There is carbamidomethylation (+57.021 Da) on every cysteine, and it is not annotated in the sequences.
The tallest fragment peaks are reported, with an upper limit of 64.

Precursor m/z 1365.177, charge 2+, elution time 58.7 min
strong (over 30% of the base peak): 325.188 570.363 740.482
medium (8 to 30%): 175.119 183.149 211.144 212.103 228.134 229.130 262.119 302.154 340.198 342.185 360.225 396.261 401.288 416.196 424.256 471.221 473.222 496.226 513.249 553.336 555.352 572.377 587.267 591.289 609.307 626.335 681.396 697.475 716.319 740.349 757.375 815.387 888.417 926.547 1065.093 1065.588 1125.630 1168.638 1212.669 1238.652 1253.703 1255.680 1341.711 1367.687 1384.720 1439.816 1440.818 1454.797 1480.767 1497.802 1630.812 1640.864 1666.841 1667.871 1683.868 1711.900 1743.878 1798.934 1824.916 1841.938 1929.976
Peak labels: 175.119 is y1, 401.288 is y3, 740.482 is y6, 926.547 is y8, 1168.638 is y11, 1255.680 is y12, 1384.720 is y13, 1497.802 is y14, 1683.868 is y16, 1841.938 is y18, 302.154 is b3, 416.196 is b4, 513.249 is b5, 626.335 is b6, 757.375 is b7, 888.417 is b8, 1238.652 is y12-NH3, 1367.687 is y13-NH3, 1480.767 is y14-NH3, 1666.841 is y16-NH3, 1824.916 is y18-NH3, 496.226 is b5-NH3, 609.307 is b6-NH3, 740.349 is b7-NH3, 325.188 is internal INP, 340.198 is internal PAK[Carbamyl], 342.185 is internal PIM, 473.222 is internal PIMM
Call: MGINPIMMSAGELESGNAGEPAK[Carbamyl]LIR [80%]

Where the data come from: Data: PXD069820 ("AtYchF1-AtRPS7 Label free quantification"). Organism: Arabidopsis thaliana. Sample details: material: whole seedlings; time: 11 days old. The digesting enzyme was trypsin. Setup: Orbitrap Fusion Lumos, HCD.